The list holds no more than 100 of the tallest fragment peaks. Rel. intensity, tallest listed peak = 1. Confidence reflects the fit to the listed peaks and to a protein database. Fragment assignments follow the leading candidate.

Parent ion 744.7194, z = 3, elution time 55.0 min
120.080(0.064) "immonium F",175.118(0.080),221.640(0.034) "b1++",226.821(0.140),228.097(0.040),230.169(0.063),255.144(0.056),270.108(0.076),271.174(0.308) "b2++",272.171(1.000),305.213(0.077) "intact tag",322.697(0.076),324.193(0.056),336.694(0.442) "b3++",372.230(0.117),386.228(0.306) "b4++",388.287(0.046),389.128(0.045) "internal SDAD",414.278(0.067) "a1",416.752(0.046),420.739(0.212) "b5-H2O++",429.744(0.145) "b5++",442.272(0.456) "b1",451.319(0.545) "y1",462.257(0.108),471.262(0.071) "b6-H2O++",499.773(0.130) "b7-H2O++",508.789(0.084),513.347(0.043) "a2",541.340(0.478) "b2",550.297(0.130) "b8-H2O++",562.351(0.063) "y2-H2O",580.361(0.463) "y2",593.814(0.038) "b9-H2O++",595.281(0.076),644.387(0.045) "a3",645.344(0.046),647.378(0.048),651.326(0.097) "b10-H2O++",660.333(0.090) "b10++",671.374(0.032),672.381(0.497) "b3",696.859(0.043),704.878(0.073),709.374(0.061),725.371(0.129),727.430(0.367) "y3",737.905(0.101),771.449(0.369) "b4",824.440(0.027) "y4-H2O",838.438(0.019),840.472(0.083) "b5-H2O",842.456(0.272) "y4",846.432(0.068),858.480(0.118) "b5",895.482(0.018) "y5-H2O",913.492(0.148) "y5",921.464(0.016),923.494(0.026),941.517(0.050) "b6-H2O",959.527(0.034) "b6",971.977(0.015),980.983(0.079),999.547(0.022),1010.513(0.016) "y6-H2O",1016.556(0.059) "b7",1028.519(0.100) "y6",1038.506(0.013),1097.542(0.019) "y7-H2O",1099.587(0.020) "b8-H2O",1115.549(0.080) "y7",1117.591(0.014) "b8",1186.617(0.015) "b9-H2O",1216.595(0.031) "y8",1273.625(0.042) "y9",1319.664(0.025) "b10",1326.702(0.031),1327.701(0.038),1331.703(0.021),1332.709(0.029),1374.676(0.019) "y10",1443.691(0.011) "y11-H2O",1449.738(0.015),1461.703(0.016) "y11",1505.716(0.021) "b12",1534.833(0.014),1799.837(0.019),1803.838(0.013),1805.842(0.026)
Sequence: [+304.2071]-HVMVSTGTSDADFEK[+304.2071]
Confidence: 99%
PTMs: a TMTpro tag on the N-terminus and a TMTpro tag on K15; Monoisotopic mass: 2231.1389 Da; Error: -1.1 ppm; Observed mass: 2231.136 Da; Residues the ladder does not order: none

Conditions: Protease for the digest: trypsin. These spectra were measured on Orbitrap Fusion Lumos.